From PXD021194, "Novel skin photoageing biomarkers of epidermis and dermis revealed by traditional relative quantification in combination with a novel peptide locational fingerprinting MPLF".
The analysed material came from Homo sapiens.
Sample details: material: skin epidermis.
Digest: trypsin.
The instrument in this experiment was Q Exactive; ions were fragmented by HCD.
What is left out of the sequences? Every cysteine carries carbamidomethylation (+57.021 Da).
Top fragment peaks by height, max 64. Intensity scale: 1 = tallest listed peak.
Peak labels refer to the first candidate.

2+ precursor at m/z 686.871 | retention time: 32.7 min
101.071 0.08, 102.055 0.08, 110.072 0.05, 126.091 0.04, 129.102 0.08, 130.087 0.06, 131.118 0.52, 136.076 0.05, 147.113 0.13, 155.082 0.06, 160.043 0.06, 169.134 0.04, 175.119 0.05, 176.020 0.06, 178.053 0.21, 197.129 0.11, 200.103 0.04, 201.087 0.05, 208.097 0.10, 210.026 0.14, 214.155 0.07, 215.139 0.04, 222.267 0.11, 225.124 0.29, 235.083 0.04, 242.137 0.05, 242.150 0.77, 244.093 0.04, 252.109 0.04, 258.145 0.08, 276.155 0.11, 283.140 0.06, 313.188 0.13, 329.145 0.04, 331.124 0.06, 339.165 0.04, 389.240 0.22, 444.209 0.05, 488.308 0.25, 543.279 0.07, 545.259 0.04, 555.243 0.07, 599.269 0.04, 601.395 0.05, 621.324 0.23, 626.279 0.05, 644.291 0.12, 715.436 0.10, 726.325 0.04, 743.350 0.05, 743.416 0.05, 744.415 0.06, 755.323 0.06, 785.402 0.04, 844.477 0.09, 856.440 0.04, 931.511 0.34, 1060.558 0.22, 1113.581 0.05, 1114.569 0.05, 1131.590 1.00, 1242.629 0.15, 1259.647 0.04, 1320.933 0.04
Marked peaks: y1 +K (147.11), y2 +E (276.16), y3 +L (389.24), y4 +V (488.31), y5 +I (601.40), y6 +N (715.44), y7 +E (844.48), y8 +S (931.51), y9 +E (1060.56), y10 +A (1131.59), y11 +Q (1259.65), b2 +IQ (242.15), b3 +A (313.19), y1-H2O (129.10), y1-NH3 (130.09), y2-H2O (258.15), y10-H2O (1113.58), y10-NH3 (1114.57), y11-NH3 (1242.63), y11-H2O²⁺ (621.32), b2-NH3 (225.12), b7-NH3 (755.32), a2 (214.16), int QA (200.10), int AE (201.09), int EN (244.09), int QAE (329.15), int SEN (331.12), int SENI (444.21), imm(Q) (101.07), imm(E) (102.06)
Likeliest peptide: IQAESENIVLEK
Probability: 0.99
PTMs: none
Calculated mass: 1371.7246 Da
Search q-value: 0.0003
Taxon: Homo sapiens
Residues the ladder does not order: none